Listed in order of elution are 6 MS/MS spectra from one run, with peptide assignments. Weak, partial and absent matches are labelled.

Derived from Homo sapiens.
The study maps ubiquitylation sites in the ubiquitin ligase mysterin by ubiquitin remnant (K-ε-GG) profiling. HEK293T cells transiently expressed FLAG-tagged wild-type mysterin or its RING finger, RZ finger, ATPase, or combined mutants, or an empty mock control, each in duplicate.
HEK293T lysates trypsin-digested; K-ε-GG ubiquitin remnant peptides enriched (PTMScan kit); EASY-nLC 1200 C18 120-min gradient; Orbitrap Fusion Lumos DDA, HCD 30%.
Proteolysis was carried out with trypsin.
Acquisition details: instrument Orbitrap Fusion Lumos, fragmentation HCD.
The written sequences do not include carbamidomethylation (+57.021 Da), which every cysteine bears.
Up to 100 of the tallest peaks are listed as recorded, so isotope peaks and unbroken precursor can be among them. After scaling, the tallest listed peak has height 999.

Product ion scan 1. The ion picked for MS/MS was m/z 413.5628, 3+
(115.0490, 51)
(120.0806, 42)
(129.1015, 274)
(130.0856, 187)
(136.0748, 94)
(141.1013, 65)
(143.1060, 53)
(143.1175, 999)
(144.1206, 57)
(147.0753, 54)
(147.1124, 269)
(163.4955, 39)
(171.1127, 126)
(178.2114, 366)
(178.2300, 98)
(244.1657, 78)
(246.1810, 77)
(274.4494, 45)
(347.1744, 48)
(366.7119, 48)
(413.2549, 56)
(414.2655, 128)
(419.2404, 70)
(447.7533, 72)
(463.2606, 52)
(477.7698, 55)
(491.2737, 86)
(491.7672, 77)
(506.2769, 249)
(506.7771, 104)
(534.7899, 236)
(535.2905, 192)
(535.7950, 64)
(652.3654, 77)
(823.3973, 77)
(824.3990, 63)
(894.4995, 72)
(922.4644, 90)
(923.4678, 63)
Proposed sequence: GLSSK(+114.04)DKYVK
Assignment confidence: 95%
Also possible: none in contention
What each peak is: a2+ = 143.12, y1-H2O+ = 129.10, y1+ = 147.11, y8++ = 534.79, y8++ iso1 = 535.29, y1-NH3+ = 130.09, b2+ = 171.11, Imm-Y = 136.07, y7++ = 491.27, y2+ = 246.18, y5+ = 652.37, y6+ = 894.50, y6++ = 447.75, y8++ iso2 = 535.80, a2+ iso1 = 144.12

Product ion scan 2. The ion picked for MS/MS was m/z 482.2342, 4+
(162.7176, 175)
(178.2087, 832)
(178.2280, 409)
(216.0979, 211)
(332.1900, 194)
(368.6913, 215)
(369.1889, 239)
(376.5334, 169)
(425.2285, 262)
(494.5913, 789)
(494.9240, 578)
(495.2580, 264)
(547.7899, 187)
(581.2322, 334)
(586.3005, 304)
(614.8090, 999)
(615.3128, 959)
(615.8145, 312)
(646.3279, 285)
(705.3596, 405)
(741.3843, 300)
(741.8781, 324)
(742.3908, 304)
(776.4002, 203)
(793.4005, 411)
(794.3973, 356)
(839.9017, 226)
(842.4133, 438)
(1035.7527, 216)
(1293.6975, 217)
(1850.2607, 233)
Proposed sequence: NTNDPGVGSK(+114.04)HLMEGQK
Assignment confidence: 90%
Also possible: none in contention
What each peak is: y10++ = 614.81, y10++ iso1 = 615.31, y13+++ = 494.59, y13+++ iso1 = 494.92, y7+ = 842.41, y6+ = 705.36, b6-H2O+ = 581.23, y10++ iso2 = 615.81, y9++ = 586.30, y13++ = 741.38, y13+++ iso2 = 495.26, b2+ = 216.10, y3+ = 332.19

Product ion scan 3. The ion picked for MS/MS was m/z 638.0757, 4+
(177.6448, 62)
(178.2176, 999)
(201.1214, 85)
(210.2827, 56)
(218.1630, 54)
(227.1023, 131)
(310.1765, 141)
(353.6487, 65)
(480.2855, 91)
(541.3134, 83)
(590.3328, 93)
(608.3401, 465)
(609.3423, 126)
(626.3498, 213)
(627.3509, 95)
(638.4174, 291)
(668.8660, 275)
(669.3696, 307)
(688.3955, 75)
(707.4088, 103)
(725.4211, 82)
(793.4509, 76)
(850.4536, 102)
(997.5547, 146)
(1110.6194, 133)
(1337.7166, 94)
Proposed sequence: EGKPTIVEEDDPELFK(+114.04)QAVYK
Assignment confidence: 90%
Also possible: none in contention
What each peak is: y5+ = 608.34, y10++ iso1 = 669.37, y10++ = 668.87, b6+ = 626.35, y7+ = 997.55, y2+ = 310.18, y8+ = 1110.62, internal PE = 227.10, y5+ iso1 = 609.34, b7-H2O+ = 707.41, b6+ iso1 = 627.35, y4+ = 480.29, internal K(+114.04)QAV = 541.31, b7+ = 725.42

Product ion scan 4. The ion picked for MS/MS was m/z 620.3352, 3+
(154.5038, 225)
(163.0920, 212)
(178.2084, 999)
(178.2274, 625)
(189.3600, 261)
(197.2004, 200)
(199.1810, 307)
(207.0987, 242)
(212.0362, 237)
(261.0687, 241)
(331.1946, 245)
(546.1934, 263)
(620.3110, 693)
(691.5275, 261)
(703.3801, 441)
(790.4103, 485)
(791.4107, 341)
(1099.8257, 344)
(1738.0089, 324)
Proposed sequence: EGSVLDILK(+114.04)SPGFASPK
Assignment confidence: 60%
Also possible: none in contention
What each peak is: y8+ = 790.41, y7+ = 703.38, y8+ iso1 = 791.41, y3+ = 331.19

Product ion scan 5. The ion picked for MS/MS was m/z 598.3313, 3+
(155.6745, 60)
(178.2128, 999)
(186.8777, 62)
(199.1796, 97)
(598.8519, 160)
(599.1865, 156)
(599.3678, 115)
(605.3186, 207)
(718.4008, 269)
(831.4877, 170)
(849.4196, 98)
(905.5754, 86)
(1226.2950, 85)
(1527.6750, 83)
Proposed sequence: TDQFPLFLIIMGK(+114.04)R
Assignment confidence: 90%
Also possible: none in contention
What each peak is: y5+ = 718.40, y4+ = 605.32, y6+ = 831.49, b7+ = 849.42

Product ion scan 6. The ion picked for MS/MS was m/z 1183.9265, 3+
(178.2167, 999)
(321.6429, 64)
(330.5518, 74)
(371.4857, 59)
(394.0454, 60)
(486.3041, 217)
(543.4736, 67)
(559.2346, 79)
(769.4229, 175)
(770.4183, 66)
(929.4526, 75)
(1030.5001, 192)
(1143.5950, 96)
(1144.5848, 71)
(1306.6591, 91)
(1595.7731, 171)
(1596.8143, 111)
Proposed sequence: ITDNDIQSLVLEIEGTNVSTTYITCPADPK(+114.04)K
Assignment confidence: 90%
Also possible: none in contention
What each peak is: y3+ = 486.30, y8+ = 1030.50, y6+ = 769.42, y13+ = 1595.77, y9+ = 1143.60, y10+ = 1306.66, b5+ = 559.23, y7+ = 929.45